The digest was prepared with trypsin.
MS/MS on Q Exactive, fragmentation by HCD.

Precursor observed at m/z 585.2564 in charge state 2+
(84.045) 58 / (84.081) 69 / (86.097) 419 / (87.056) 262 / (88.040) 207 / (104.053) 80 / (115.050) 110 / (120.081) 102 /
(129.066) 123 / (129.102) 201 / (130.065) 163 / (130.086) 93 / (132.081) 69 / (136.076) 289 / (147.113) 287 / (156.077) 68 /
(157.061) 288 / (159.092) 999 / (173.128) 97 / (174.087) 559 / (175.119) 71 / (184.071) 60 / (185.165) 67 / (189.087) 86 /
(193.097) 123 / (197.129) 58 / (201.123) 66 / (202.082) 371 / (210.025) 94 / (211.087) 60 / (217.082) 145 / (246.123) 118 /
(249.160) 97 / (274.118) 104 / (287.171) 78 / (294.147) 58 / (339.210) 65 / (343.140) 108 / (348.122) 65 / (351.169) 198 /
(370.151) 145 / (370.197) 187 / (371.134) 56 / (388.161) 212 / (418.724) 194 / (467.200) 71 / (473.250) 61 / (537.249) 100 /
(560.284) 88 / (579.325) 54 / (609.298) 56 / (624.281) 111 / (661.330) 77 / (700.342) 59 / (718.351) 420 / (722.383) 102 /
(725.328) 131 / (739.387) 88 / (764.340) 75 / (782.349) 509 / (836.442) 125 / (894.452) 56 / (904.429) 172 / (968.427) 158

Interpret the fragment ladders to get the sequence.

Neutral mass 1168.498 Da (precursor m/z 585.2564, 2+).

Reading from the C-terminal end, the y series starts at water plus a proton (19.018):
y1 147.113: +128.095 = K
y2 294.147: +147.034 = M(+15.99)
y3 351.169: +57.022 = G
y4 537.249: +186.080 = W
y5 624.281: +87.032 = S
y6 725.328: +101.047 = T
y7 782.349: +57.021 = G
y8 968.427: +186.078 = W
Remainder from the last y ion to MH+: 201.08 = a gap, perhaps N + S

For the b series, read from the N-terminus and start from a proton (1.007):
b2 202.082: +201.075 = a gap, perhaps N + S
b3 388.161: +186.079 = W

So far the sequence reads [201.075 Da]WGTSWGM(+15.99)K, with masses in place of the unread parts.

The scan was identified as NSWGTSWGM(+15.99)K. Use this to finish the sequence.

- NS: calculated 201.075, observed 201.075
Its calculated mass is 1168.497 Da, and the precursor gives 1168.498.

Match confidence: almost certain, 99%
Fragment matches:
ion	m/z
imm W	159.092
a(2)	174.087
y(7)	782.349
y(7)-CH4SO	718.351
b(2)	202.082
y(1)	147.113
a(1)	87.056
b(3)	388.161
y(1)-H2O	129.102
y(3)	351.169
y(8)-CH4SO	904.429
y(8)	968.427
b(3)-H2O	370.151
y(6)	725.328
internal-SW-CO	246.123
y(5)	624.281
internal-SW	274.118
y(4)	537.249
y(1)-NH3	130.086
y(5)-CH4SO	560.284
internal-TS	189.087
imm M	104.053
y(3)-CH4SO	287.171
y(6)-CH4SO	661.330
y(7)-H2O	764.340
imm K-NH3	84.081
y(4)-CH4SO	473.250
b(2)-H2O	184.071
y(2)	294.147
b(3)-NH3	371.134